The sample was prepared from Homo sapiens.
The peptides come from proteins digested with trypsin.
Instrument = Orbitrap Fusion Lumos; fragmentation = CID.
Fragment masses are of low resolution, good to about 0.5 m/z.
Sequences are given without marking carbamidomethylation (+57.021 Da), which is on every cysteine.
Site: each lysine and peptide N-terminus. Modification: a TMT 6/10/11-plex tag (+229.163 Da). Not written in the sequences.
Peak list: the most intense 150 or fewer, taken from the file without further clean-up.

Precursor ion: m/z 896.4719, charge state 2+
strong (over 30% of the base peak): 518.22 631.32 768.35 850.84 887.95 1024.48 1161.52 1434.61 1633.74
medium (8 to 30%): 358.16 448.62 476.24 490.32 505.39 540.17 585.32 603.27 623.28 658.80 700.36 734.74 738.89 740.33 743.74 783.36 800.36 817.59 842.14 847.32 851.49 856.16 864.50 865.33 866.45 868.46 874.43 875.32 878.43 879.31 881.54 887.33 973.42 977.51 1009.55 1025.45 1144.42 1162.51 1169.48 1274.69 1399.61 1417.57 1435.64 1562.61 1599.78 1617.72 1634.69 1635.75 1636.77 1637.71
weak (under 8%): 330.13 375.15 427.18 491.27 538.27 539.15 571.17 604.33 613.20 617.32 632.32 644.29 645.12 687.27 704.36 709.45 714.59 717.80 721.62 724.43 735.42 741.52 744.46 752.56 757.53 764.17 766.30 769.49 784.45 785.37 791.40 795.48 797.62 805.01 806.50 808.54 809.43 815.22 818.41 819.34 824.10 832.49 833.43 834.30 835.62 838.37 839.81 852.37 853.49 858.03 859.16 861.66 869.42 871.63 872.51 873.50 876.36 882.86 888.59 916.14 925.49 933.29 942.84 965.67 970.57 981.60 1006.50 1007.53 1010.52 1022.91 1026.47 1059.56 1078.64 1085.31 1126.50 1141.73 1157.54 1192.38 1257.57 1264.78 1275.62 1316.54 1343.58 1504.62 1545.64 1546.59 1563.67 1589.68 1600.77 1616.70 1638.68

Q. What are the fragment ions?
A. 375.15 -> y3 +SLR | 476.24 -> y4 +T | 623.28 -> y5 +F | 783.36 -> y6 +C | 448.62 -> y7++ +L | 1024.48 -> y8 +Q | 1161.52 -> y9 +H | 1274.69 -> y10 +I | 1434.61 -> y11 +C | 358.16 -> b1 +Q | 518.22 -> b2 +C | 631.32 -> b3 +I | 768.35 -> b4 +H | 1009.55 -> b6 +QL | 505.39 -> b6++ | 1169.48 -> b7 +C | 585.32 -> b7++ | 1316.54 -> b8 +F | 658.80 -> b8++ | 1417.57 -> b9 +T | 1504.62 -> b10 +S | 1617.72 -> b11 +L | 766.30 -> y6-NH3 | 1006.50 -> y8-H2O | 1257.57 -> y10-NH3 | 613.20 -> b3-H2O | 1399.61 -> b9-H2O | 1599.78 -> b11-H2O | 330.13 -> a1 | 490.32 -> a2 | 603.27 -> a3 | 740.33 -> a4 | 868.46 -> a5 | 878.43 -> b5-H2O or y7-H2O | 887.33 -> p-H2O++ | 632.32 -> b3 13C | 769.49 -> b4 13C | 784.45 -> y6 13C | 1010.52 -> b6 13C | 1025.45 -> y8 13C | 1162.51 -> y9 13C | 1275.62 -> y10 13C | 1435.64 -> y11 13C

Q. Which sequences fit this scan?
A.
  QCIHQLCFTSLR 99%

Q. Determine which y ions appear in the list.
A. y3, y4, y5, y6, y7, y8, y9, y10 and y11.